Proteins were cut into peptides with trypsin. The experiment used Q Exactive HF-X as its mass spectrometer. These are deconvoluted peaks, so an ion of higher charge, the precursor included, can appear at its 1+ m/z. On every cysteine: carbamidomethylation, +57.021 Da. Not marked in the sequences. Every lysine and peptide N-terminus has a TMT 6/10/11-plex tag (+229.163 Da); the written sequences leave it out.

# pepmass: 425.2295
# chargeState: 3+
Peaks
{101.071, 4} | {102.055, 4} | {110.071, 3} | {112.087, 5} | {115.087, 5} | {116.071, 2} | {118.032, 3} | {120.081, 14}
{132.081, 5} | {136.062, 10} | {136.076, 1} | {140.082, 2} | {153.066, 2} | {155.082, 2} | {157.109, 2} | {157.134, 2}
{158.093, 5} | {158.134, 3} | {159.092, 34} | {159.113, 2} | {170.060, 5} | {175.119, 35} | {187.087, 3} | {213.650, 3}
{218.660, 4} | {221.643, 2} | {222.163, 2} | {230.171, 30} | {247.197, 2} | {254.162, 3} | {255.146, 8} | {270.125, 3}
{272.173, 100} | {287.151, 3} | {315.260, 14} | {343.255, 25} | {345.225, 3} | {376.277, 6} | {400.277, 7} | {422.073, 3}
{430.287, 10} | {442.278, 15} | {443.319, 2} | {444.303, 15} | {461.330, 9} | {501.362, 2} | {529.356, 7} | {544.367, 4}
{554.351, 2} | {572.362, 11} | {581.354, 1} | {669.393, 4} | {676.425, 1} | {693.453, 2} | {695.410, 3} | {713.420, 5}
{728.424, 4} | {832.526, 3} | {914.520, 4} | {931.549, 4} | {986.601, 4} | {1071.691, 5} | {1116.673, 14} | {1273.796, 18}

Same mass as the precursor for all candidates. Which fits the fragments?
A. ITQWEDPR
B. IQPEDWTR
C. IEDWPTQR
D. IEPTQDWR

Pick A, ITQWEDPR.

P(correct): 98%
Labelled peaks:
  175.119 y(1)
  272.173 y(2)
  343.255 b(1)
  444.303 b(2)
  572.362 b(3)
  157.109 y(1)-H2O
  158.093 y(1)-NH3
  254.162 y(2)-H2O
  255.146 y(2)-NH3
  554.351 b(3)-H2O
  315.260 a(1)
  544.367 a(3)
  101.071 imm. Q
  102.055 imm. E
  112.087 imm. R-NH3
  159.092 imm. W
  230.171 intact tag